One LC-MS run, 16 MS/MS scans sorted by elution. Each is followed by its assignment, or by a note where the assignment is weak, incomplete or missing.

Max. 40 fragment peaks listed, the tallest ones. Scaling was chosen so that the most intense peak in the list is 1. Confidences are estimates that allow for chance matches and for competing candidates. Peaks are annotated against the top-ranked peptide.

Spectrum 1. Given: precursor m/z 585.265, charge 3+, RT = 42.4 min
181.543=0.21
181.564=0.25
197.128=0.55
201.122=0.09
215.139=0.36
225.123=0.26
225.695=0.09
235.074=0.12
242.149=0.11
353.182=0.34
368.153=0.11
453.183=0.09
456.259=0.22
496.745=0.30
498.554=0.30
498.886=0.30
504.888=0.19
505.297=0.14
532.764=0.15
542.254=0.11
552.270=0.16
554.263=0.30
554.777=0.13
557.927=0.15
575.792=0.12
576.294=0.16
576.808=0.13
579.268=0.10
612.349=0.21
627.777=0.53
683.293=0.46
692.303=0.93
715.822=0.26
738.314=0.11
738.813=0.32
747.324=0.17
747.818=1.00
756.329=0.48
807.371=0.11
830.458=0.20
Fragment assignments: 807.371 y7 | 496.745 y8^2+ | 554.263 y9^2+ | 627.777 y10^2+ | 692.303 y11^2+ | 756.329 y12^2+ | 683.293 y11-H2O^2+ | 747.324 y12-H2O^2+ | 747.818 y12-NH3^2+ | 225.123 b2-H2O | 353.182 b3-H2O | 215.139 a2 | 579.268 precursor-H2O^3+ | 201.122 SL internal | 242.149 LQ internal
Match: ELQEM[+15.9949]DK[+57.0215]DDESLTK, 0.30; else another sequence or form, 0.70
Precursor neutral mass: 1752.773 Da

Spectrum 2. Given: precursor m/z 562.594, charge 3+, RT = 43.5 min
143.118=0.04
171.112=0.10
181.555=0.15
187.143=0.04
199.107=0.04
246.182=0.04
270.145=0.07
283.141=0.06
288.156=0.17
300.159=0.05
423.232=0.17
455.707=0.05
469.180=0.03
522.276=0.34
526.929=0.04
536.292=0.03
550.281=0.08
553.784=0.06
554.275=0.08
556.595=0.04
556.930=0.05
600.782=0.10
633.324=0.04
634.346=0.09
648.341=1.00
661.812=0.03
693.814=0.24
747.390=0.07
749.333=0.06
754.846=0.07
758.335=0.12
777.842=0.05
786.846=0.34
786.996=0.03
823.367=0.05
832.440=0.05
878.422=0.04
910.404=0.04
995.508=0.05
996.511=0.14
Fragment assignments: 600.782 y10^2+ | 693.814 y12^2+ | 758.335 y13^2+ | 786.846 y14^2+ | 171.112 b2 | 300.159 b3 | 661.812 y12-CH4SO^2+ | 749.333 y13-H2O^2+ | 754.846 y14-CH4SO^2+ | 777.842 y14-H2O^2+ | 143.118 a2 | 556.595 precursor-H2O^3+ | 556.930 precursor-H2O^3+ isotope
Match: LGEGEGSM[+15.9949]TK[+57.0215]EEFAK, 0.15; else LGEGEGSM[+15.9949]TKE[+57.0215]EFAK, 0.10; else LGEGEGSM[+15.9949]TKEE[+57.0215]FAK, 0.10; else another sequence or form, 0.65
Precursor neutral mass: 1684.760 Da

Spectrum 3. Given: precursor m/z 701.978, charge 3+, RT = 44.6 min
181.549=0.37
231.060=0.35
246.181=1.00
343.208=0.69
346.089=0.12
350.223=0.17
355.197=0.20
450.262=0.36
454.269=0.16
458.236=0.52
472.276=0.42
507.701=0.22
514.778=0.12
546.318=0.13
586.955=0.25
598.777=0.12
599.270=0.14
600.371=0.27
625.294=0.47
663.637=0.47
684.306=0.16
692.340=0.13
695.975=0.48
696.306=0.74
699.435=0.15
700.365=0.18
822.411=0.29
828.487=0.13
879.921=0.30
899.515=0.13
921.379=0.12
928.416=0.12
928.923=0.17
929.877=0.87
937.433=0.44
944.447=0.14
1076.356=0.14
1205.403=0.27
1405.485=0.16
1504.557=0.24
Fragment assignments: 246.181 y2 | 472.276 y4 | 600.371 y5 | 699.435 y6 | 350.223 y6^2+ | 828.487 y7 | 899.515 y8 | 450.262 y8^2+ | 514.778 y9^2+ | 700.365 y12^2+ | 822.411 y14^2+ | 879.921 y15^2+ | 937.433 y16^2+ | 625.294 y16^3+ | 663.637 y17^3+ | 231.060 b2 | 346.089 b3 | 1076.356 b9 | 1205.403 b10 | 1405.485 b12 | 1504.557 b13 | 929.877 b16^2+ | 454.269 y4-H2O | 928.416 y16-H2O^2+ | 928.923 y16-NH3^2+ | 695.975 precursor-H2O^3+ | 696.306 precursor-NH3^3+ | 355.197 KPE internal
Match: DDDDDENKEEAEVKPEVK, 0.99
Mods: none; Bonds covered: 12 of 17; Precursor neutral mass: 2102.912 Da

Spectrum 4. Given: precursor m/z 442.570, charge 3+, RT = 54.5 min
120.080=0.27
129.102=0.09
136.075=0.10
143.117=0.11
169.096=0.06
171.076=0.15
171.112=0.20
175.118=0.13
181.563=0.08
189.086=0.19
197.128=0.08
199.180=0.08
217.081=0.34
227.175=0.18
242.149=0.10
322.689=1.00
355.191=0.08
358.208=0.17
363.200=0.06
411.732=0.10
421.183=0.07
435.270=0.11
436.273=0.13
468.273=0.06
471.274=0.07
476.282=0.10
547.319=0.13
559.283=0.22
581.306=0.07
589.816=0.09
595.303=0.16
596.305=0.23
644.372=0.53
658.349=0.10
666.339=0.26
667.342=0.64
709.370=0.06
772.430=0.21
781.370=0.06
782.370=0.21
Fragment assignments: 175.118 y1 | 709.370 y6 | 355.191 y6^2+ | 411.732 y7^2+ | 468.273 y8^2+ | 589.816 y10^2+ | 581.306 y10-NH3^2+ | 120.080 imm. F
Match: FNELLTHQAPR, 0.90
Mods: none; Bonds covered: 5 of 10; Precursor neutral mass: 1324.688 Da

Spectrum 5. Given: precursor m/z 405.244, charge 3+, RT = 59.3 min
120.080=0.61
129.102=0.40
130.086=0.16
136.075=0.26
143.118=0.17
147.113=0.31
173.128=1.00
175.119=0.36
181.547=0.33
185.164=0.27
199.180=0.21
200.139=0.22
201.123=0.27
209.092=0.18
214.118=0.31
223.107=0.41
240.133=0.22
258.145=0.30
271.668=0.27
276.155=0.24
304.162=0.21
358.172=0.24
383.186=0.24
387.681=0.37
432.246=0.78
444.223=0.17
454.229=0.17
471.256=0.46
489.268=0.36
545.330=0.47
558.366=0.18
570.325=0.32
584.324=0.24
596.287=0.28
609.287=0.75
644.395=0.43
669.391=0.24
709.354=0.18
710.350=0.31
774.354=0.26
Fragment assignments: 147.113 y1 | 276.155 y2 | 432.246 y4 | 545.330 y5 | 644.395 y6 | 358.172 b3 | 471.256 b4 | 570.325 b5 | 669.391 b6 | 129.102 y1-H2O | 130.086 y1-NH3 | 258.145 y2-H2O | 454.229 b4-NH3
Match: [+57.0215]-GKDIVVLGVEK, 0.45; else GK[+57.0215]DIVVLGVEK, 0.20; else GKD[+57.0215]IVVLGVEK, 0.10; else another sequence or form, 0.25
Precursor neutral mass: 1212.710 Da

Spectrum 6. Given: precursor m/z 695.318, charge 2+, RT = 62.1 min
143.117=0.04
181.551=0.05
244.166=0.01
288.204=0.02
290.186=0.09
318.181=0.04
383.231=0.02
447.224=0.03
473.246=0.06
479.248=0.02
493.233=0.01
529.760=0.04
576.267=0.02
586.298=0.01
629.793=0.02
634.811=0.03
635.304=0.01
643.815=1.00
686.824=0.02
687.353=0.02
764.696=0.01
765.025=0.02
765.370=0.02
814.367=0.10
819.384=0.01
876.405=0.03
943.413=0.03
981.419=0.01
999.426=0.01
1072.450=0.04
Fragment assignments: 473.246 y4 | 814.367 y7 | 943.413 y8 | 1072.450 y9 | 318.181 b2 | 447.224 b3 | 576.267 b4 | 143.117 a1 | 290.186 a2
Match: [+57.0215]-LFEEPEDPSNR, 0.40; else another sequence or form, 0.60
Precursor neutral mass: 1388.621 Da

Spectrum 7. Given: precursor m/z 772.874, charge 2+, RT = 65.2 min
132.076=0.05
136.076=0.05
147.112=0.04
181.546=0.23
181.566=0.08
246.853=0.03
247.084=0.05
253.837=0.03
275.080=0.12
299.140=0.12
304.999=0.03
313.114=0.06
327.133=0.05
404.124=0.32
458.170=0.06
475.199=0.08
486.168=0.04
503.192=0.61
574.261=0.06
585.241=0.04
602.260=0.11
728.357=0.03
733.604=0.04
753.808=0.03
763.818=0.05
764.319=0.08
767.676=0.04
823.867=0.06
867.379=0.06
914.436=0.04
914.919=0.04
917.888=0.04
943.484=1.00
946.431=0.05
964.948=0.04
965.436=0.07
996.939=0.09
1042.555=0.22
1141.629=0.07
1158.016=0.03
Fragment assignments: 147.112 y1 | 943.484 y9 | 1042.555 y10 | 1141.629 y11 | 275.080 b2 | 404.124 b3 | 503.192 b4 | 602.260 b5 | 247.084 a2 | 475.199 a4 | 574.261 a5
Match: [+57.0215]-GC[+57.0215]EVVPDVNVSGQK, 0.40; else another sequence or form, 0.60
Precursor neutral mass: 1543.733 Da

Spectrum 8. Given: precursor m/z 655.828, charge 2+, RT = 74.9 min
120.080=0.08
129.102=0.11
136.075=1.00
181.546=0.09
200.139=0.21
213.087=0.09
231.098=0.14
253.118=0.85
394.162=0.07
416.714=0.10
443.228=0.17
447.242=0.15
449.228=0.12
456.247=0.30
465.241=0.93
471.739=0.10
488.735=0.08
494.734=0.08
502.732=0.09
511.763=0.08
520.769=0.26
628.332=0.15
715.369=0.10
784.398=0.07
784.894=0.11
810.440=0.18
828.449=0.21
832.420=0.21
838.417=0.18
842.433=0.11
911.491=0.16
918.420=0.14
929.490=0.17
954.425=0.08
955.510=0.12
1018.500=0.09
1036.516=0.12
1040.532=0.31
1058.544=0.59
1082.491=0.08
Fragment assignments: 253.118 y2 | 628.332 b5 | 715.369 b6 | 828.449 b7 | 929.490 b8 | 1058.544 b9 | 810.440 b7-H2O | 911.491 b8-H2O | 456.247 b8-H2O^2+ | 1040.532 b9-H2O | 520.769 b9-H2O^2+ | 213.087 TE-H2O internal | 231.098 TE internal | 394.162 TEY internal | 136.075 imm. Y
Match: EK[+57.0215]LEASITEYA, 0.35; else E[+57.0215]KLEASITEYA, 0.15; else EKLE[+57.0215]ASITEYA, 0.15; else another sequence or form, 0.35
Precursor neutral mass: 1309.641 Da

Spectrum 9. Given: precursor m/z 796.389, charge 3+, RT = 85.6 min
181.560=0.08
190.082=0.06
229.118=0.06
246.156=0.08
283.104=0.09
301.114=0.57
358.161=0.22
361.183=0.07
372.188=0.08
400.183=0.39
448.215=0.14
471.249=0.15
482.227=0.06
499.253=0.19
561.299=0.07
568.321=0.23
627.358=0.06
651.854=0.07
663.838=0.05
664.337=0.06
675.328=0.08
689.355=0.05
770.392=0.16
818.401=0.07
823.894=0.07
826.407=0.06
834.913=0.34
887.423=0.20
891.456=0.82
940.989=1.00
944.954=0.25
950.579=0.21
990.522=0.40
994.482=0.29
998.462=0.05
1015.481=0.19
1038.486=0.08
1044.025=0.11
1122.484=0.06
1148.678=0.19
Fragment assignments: 675.328 y6 | 823.894 y15^2+ | 944.954 y17^2+ | 994.482 y18^2+ | 1044.025 y19^2+ | 301.114 b3 | 400.183 b4 | 499.253 b5 | 283.104 b3-H2O | 482.227 b5-NH3 | 372.188 a4
Match: DGQVVLENVSEDGKELP[+15.9949]GC[+57.0215]LGR, 0.35; else another sequence or form, 0.65
Precursor neutral mass: 2386.145 Da

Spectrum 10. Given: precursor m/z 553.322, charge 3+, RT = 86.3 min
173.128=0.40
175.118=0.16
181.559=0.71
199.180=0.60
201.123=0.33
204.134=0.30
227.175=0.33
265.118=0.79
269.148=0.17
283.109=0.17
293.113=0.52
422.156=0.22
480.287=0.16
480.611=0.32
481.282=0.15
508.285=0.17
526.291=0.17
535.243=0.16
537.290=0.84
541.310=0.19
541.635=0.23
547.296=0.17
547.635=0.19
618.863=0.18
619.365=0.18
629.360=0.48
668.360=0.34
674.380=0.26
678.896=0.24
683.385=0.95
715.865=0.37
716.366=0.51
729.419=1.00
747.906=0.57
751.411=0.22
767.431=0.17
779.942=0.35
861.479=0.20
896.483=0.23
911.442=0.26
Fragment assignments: 175.118 y1 | 629.360 y11^2+ | 678.896 y12^2+ | 729.419 y13^2+ | 779.942 y14^2+ | 201.123 b2 | 173.128 a2
Match: VTTVTEIGK[+57.0215]DVIGLR, 0.20; else VTTVTE[+57.0215]IGKDVIGLR, 0.10; else VTTVTEIGKD[+57.0215]VIGLR, 0.10; else another sequence or form, 0.60
Precursor neutral mass: 1656.944 Da

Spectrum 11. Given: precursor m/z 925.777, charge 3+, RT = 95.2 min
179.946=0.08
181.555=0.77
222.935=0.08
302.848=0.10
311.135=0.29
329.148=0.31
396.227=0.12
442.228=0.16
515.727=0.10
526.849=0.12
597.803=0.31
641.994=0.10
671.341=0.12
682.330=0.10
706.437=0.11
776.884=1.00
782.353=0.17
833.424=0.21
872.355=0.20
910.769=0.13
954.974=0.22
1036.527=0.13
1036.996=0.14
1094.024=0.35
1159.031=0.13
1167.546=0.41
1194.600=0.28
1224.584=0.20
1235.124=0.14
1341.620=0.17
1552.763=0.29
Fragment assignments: 682.330 y6 | 1194.600 y11 | 597.803 y11^2+ | 671.341 y12^2+ | 1552.763 y14 | 776.884 y14^2+ | 833.424 y15^2+ | 954.974 y17^2+ | 1094.024 y19^2+ | 1167.546 y20^2+ | 329.148 b3 | 442.228 b4 | 1159.031 y20-NH3^2+ | 311.135 b3-H2O
Match: EAQIFDYNEIPNFPQSTVQGH[+57.0215]AGR, 0.35; else another sequence or form, 0.65
Precursor neutral mass: 2774.309 Da

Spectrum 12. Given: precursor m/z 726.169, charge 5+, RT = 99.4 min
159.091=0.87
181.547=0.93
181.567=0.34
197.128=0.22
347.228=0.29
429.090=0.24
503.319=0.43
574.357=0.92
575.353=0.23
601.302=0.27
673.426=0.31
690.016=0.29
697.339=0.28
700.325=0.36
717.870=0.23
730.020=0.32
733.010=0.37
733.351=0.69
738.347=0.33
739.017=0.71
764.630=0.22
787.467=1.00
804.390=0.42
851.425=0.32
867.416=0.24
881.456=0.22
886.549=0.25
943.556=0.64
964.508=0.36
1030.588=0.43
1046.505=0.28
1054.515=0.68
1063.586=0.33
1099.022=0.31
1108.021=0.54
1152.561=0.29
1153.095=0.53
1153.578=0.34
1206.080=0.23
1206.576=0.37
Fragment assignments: 347.228 y3 | 503.319 y5 | 574.357 y6 | 673.426 y7 | 787.467 y8 | 943.556 y10 | 1030.588 y11 | 1108.021 b21^2+ | 739.017 b21^3+ | 1206.080 b23^2+ | 804.390 b23^3+ | 1099.022 b21-H2O^2+ | 197.128 VP internal | 159.091 imm. W | 1206.576 b23^2+ isotope
Match: LGVHALSC[+57.0215]HGW[+15.9949]VLGEHGDSSVPVWSGVNVAGVSLK, 0.15; else LGVHALSC[+57.0215]H[+15.9949]GWVLGEHGDSSVPVWSGVNVAGVSLK, 0.05; else LGVHALSC[+57.0215]HGWVLGEH[+15.9949]GDSSVPVWSGVNVAGVSLK, 0.05; else LGVH[+15.9949]ALSC[+57.0215]HGWVLGEHGDSSVPVWSGVNVAGVSLK, 0.05; else another sequence or form, 0.70
Precursor neutral mass: 3625.809 Da

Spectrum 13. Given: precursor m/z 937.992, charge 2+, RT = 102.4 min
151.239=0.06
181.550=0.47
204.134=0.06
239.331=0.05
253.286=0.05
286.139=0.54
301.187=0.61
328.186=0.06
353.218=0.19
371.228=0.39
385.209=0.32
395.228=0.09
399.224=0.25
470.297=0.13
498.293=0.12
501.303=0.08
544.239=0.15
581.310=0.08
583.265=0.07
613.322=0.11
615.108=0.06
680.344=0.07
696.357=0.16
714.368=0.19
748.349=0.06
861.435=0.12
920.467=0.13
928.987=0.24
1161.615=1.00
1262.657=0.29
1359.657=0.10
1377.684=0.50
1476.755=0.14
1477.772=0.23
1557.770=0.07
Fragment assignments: -
Match: unassigned
Precursor neutral mass: 1873.969 Da

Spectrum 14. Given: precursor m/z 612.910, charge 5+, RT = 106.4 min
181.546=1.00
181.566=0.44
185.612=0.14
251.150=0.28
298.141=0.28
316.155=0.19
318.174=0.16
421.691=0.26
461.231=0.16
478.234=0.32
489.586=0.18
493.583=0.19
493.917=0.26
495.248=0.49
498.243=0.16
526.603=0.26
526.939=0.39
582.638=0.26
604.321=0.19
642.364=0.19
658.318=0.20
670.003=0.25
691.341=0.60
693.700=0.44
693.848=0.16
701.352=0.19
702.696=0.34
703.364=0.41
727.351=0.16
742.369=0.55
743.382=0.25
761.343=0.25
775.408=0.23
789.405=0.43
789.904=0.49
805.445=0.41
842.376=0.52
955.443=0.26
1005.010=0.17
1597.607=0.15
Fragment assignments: 727.351 y6 | 842.376 y7 | 421.691 y7^2+ | 478.234 y8^2+ | 743.382 b12^2+ | 604.321 b10-NH3^2+
Match: SQLLAHQFIWNM[+15.9949]KTNIYLDEEGHQK selected as M+1, 0.35; else SQLLAHQFIW[+15.9949]NMKTNIYLDEEGHQK selected as M+1, 0.05; else another sequence or form, 0.60
Precursor neutral mass: 3059.514 Da (M+1 peak)

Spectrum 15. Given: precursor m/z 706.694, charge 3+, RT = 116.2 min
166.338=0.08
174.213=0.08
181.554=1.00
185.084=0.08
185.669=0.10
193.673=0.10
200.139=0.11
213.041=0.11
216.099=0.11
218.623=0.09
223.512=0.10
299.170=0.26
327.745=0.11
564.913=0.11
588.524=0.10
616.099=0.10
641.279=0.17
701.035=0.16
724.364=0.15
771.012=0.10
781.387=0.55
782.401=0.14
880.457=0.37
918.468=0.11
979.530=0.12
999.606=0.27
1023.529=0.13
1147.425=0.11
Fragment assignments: 724.364 y6 | 781.387 y7 | 880.457 y8 | 979.530 y9 | 216.099 b2 | 641.279 b6
Match: TNPEAQALWQVVGSSVIM[+31.9898]R, 0.35; else another sequence or form, 0.65
Precursor neutral mass: 2117.060 Da

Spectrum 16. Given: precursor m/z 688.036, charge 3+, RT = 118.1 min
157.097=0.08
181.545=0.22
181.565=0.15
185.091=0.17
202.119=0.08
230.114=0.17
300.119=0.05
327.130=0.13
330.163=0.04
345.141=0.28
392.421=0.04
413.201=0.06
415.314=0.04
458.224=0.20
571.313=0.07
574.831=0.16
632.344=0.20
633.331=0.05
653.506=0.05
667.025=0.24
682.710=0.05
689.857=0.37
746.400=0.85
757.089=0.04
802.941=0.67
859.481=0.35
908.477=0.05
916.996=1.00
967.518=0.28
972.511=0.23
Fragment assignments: 574.831 y10^2+ | 632.344 y11^2+ | 689.857 y12^2+ | 746.400 y13^2+ | 802.941 y14^2+ | 859.481 y15^2+ | 916.996 y16^2+ | 967.518 y17^2+ | 230.114 b2 | 345.141 b3 | 458.224 b4 | 571.313 b5 | 908.477 y16-NH3^2+ | 327.130 b3-H2O | 202.119 a2 | 330.163 TDL internal
Match: [+57.0215]-ATDLLLDDSLVSLFGNRR, 0.35; else another sequence or form, 0.65
Precursor neutral mass: 2061.086 Da

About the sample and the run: The sample was prepared from Mus musculus. Urea lysis, TCEP reduction, iodoacetamide alkylation, overnight trypsin digestion, C18 ZipTip desalting; nano-LC C18 50 cm column, 190 min gradient, Orbitrap Fusion Eclipse, positive mode, data-dependent HCD, label-free. Experimental condition: strain: immortalized bone-marrow-derived macrophages (iBMDM); material: cells; genotype: wild type; treatment: Pam3CSK4 priming then transfected Kdo2-lipid A (double stimulation); time: 6 h priming then 24 h transfection. The proteins underwent trypsin digestion. Peptide fragmentation: HCD.